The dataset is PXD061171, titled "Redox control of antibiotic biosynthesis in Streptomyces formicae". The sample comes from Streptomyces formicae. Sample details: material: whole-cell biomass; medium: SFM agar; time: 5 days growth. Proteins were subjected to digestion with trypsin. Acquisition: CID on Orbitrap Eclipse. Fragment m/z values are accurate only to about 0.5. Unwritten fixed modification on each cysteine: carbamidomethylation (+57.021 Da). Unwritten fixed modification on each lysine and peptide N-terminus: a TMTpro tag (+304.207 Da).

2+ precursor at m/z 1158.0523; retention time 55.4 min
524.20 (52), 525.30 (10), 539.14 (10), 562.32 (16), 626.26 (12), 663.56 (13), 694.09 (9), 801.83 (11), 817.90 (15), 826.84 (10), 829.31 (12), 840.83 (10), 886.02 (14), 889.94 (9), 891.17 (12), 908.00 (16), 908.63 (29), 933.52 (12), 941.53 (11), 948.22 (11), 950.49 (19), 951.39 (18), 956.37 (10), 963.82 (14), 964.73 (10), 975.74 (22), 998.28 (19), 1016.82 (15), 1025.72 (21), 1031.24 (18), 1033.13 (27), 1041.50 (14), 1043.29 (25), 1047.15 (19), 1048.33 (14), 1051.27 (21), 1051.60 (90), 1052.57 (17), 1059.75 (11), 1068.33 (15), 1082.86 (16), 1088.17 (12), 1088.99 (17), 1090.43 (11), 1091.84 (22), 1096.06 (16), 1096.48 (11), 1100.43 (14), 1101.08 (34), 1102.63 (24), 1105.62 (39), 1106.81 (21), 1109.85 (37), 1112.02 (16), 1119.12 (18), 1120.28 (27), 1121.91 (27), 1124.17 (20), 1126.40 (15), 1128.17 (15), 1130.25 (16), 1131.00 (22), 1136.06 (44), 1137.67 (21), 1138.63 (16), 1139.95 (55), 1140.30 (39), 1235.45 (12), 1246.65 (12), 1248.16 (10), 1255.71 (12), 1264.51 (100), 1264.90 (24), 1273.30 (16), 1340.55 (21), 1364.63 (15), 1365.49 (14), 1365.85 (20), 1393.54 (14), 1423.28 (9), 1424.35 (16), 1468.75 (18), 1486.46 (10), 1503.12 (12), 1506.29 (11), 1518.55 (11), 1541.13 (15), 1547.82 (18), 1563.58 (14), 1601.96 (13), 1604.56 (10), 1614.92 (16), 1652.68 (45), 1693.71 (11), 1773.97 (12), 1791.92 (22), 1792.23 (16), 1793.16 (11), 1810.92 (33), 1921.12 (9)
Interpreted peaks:
524.20,y4+
950.49,y8+
1051.60,y9+
1468.75,y14+
1652.68,y16+
826.84,y16++
1810.92,y18+
562.32,b3+
663.56,b4+
1264.51,b11+
1563.58,b14+
1791.92,b16+
829.31,b6-H2O+
1246.65,b11-H2O+
933.52,a8+ or y8-NH3+
525.30,y4+ M+1
1052.57,y9+ M+1
Top hit: AEGTPSGGTSDTPTLDEYGR
Estimated probability: 90%
Could also be: nothing close
Mods: only the fixed ones
Monoisotopic mass: 2314.0886 Da
Precursor error: +0.6 ppm
Bonds covered: 8 of 19
From protein: ATP-dependent Clp protease ATP-binding subunit ClpA (KY5_7762c, A0A291QLR8)
Protein positions: 180-199
Organism: Streptomyces formicae
Precursor neutral mass: 2314.090 Da
Residues whose order the peaks leave open: A1-E2, P5-S6, G7-D11, P13-T14, L15-D16, E17-R20